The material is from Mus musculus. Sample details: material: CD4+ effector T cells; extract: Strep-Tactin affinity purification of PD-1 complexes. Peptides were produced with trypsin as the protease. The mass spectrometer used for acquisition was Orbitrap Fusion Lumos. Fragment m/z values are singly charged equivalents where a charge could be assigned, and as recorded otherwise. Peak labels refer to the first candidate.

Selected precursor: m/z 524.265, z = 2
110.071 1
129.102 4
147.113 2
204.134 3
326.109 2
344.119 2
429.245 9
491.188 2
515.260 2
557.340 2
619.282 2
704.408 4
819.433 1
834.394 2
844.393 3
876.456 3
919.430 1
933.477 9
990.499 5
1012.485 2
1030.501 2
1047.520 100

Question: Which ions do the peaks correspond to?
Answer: 147.113 is y1 +K, 204.134 is y2 +G, 429.245 is y4 +PQ, 557.340 is y5 +K, 704.408 is y6 +F, 819.433 is y7 +D, 876.456 is y8 +G, 933.477 is y9 +G, 990.499 is y10 +G, 344.119 is b5, 491.188 is b6 +F, 619.282 is b7 +K, 844.393 is b9 +PQ, 129.102 is y1-H2O, 326.109 is b5-H2O, 515.260 is precursor-H2O^2, 1047.520 is precursor

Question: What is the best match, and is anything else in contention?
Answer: GGGGDFKPQGK
Match probability: 0.99

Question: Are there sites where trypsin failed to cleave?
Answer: Missed cleavages: none.

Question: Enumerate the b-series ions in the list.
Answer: b5, b6, b7 and b9.